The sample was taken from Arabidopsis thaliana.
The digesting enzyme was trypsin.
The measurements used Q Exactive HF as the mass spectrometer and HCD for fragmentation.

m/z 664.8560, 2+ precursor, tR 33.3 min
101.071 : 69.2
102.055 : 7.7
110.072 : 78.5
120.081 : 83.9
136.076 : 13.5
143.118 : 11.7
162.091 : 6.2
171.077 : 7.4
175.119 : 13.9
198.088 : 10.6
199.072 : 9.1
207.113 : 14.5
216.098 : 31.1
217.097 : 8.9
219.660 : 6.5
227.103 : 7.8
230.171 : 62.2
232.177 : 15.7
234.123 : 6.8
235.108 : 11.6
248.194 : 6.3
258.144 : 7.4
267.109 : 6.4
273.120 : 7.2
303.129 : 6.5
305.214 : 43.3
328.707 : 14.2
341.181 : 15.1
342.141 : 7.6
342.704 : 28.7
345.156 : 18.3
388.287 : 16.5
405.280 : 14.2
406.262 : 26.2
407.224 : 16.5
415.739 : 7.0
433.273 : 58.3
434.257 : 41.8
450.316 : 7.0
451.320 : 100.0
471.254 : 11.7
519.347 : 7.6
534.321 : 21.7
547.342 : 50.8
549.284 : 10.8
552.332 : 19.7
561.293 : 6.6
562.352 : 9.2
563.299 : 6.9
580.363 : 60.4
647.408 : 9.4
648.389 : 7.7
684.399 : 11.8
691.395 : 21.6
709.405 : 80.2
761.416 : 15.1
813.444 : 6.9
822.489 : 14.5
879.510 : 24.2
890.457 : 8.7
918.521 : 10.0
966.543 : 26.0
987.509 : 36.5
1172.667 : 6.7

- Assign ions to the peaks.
  y1+ 451.320
y2+ 580.363
y3+ 709.405
y4+ 822.489
y5+ 879.510
y6+ 966.543
b2+ 235.108
y2-H2O+ 562.352
y3-H2O+ 691.395
b2-H2O+ 217.097
b3-H2O+ 345.156
a2+ 207.113
int SGI 258.144
int QSG 273.120
int SQS 303.129
immonium Q 101.071
immonium E 102.055
immonium F 120.081
whole tag 305.214

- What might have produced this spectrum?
  1. FSQSGIEEK(+304.21) (99%)

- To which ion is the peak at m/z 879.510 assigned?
  The ion y5+ gives the peak at m/z 879.510; it corresponds to the last 5 residues (GIEEK), charge 1+.

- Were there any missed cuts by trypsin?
  Missed sites: 0.

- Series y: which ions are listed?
  y1, y2, y3, y4, y5 and y6.